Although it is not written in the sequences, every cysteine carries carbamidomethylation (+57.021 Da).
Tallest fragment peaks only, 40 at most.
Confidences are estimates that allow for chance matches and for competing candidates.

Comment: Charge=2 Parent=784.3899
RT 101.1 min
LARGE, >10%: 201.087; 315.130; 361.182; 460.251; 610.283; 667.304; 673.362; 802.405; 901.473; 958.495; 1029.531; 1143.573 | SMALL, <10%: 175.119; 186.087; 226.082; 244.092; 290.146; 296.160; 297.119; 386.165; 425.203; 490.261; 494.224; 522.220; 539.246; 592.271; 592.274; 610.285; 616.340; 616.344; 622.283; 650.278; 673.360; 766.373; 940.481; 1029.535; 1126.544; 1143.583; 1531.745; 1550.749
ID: [Gln->pyro-Glu]-QIAENAGVEGGVVADR
Estimated probability: 99%
Modifications: cyclisation to pyroglutamate on the N-terminus
Chemical formula: C65H106N20O25
Monoisotopic mass: 1566.7638 Da
Precursor mass error: +0.9 ppm
Explained intensity: 93%
Bond coverage: 12 of 15
Precursor neutral mass: 1566.765 Da
Residues whose order the peaks leave open: Q1-A3, G11-V12
Peak assignments: 958.495 = y10 | 802.405 = y8 | 610.283 = b6 | 1029.531 = y11 | 673.362 = y7 | 901.473 = y9 | 460.251 = y4 | 1143.573 = y12 | 361.182 = y3 | 667.304 = b7 | 201.087 = internal AE | 315.130 = internal AEN | 175.119 = y1 | 296.160 = b3 | 650.278 = b7-NH3 | 616.340 = y6 | 539.246 = b5 | 244.092 = internal EN | 425.203 = b4 | 297.119 = internal AEN-H2O | 290.146 = y2 | 592.274 = b6-H2O | 186.087 = internal NA | 386.165 = internal AENA | 226.082 = internal EN-H2O | 522.220 = b5-NH3 | 940.481 = y10-H2O | 766.373 = b8 | 1126.544 = y12-NH3

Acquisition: The sample originates from Schaalia odontolytica. Cells grown 24 h in BHI; SDS boiling, freeze-thaw and washes to purify cell walls; mutanolysin release of cell wall proteins; FASP trypsin digestion; C18 cleanup; nanoLC-MS/MS on Orbitrap Fusion. Sample details: material: cell wall; medium: brain heart infusion (BHI) broth; time: 24 h growth; extract: mutanolysin-released cell wall proteins. Digested with trypsin. The instrument used was Orbitrap Fusion.